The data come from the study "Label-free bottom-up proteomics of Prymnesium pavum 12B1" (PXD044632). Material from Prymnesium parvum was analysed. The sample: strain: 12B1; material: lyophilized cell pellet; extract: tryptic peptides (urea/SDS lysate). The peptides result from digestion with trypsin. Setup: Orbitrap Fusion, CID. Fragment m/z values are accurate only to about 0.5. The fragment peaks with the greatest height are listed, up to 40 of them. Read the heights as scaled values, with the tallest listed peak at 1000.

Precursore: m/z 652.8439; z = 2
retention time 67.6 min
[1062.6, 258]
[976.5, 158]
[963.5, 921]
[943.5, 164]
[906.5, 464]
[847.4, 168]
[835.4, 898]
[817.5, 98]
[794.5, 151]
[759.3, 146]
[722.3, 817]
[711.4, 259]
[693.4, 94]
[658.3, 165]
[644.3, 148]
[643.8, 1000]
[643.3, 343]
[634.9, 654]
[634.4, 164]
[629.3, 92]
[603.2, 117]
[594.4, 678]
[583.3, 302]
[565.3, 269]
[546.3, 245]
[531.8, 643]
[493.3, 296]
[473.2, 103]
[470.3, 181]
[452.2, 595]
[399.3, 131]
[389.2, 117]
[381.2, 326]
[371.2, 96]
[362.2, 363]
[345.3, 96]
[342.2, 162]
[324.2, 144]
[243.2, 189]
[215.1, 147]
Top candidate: ELVGALQTMNTK (near certain)
Mods: none; Monoisotopic mass: 1303.6806 Da; Explained intensity: 80%; Cleavages seen: 8 of 11; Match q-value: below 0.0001; Taxon: Prymnesium parvum
Labelled peaks: {"a2": 215.1, "b2": 243.2, "b3-H2O": 324.2, "b3": 342.2, "y3-NH3": 345.3, "y3": 362.2, "a4": 371.2, "b4-H2O": 381.2, "b4": 399.3, "b5-H2O": 452.2, "b5": 470.3, "y9-H2O^2": 473.2, "y4": 493.3, "y10^2": 531.8, "b6-H2O": 565.3, "b6": 583.3, "y5": 594.4, "p-H2O^2": 643.8, "b7-H2O": 693.4, "b7": 711.4, "y6": 722.3, "b8-H2O": 794.5, "y7-H2O": 817.5, "y7": 835.4, "y8": 906.5, "b9": 943.5, "y9": 963.5, "y10": 1062.6}